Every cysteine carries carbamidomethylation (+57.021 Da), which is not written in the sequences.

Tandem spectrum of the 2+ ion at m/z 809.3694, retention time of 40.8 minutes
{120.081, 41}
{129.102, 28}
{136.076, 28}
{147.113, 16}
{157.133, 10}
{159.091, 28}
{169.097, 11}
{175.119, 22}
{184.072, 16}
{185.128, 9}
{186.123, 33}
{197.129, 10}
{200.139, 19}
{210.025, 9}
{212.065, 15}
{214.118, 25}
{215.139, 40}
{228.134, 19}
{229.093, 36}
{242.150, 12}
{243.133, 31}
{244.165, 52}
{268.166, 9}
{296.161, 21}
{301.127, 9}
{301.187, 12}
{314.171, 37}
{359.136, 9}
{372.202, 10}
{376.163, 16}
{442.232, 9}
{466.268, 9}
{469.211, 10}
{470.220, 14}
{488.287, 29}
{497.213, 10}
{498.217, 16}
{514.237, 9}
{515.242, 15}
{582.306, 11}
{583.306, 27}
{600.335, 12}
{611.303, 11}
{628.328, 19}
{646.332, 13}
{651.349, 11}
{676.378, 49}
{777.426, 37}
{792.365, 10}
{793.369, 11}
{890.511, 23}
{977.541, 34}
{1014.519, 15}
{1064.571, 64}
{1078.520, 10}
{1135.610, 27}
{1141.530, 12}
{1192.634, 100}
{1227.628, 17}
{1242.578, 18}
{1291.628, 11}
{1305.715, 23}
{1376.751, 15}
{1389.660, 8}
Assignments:
m/z 244.17: y2
m/z 120.08: immonium F
m/z 229.09: b2
m/z 488.29: y4
m/z 136.08: immonium Y
m/z 129.10: y1-H2O
m/z 1242.58: y10
m/z 376.16: b3
m/z 147.11: y1
m/z 212.07: b2-NH3
m/z 1141.53: y9
m/z 651.35: y5
m/z 359.14: b3-NH3
Potential peptides:
1. NNFTDNFNYPFPK | 99%
PTMs: none
Monoisotopic mass: 1616.7260 Da
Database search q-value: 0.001
Measured neutral mass: 1616.724 Da
Stretches of unproven order: D5-N8, P10-F11

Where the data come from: The enzyme used for digestion was trypsin. Note that the data were acquired on Q Exactive HF with HCD fragmentation.